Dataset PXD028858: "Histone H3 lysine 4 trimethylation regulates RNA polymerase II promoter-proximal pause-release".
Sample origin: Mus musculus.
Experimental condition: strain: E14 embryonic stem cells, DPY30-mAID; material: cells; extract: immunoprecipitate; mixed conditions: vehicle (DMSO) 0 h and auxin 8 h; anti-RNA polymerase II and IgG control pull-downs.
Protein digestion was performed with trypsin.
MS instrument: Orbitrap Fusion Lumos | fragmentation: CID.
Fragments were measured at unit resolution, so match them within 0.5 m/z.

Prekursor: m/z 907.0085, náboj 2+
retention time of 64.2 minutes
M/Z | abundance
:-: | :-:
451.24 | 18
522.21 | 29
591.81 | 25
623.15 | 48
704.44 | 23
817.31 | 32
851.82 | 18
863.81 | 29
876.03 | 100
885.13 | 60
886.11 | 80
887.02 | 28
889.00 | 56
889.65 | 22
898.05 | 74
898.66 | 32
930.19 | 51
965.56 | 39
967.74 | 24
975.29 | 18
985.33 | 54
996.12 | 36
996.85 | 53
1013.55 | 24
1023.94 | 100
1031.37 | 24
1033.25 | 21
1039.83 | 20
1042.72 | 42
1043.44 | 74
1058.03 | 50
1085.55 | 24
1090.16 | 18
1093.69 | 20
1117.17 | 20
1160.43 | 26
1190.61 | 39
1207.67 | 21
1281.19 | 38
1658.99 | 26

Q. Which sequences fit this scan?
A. [+304.2071]-TAENYLGHTAK[+304.2071] (confidence 99%)

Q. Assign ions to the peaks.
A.
m/z 898.05: p-H2O²⁺
m/z 930.19: y6
m/z 623.15: y3
m/z 1190.61: b8
m/z 898.66: p-NH3²⁺
m/z 817.31: y5
m/z 522.21: y2
m/z 704.44: y10²⁺
m/z 1207.67: y8
m/z 1093.69: y7
m/z 451.24: y1

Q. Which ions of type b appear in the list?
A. b8.

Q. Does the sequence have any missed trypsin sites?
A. None.

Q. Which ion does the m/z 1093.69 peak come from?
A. What appears at m/z 1093.69 is y7, namely the last 7 residues (YLGHTAK), charge 1+.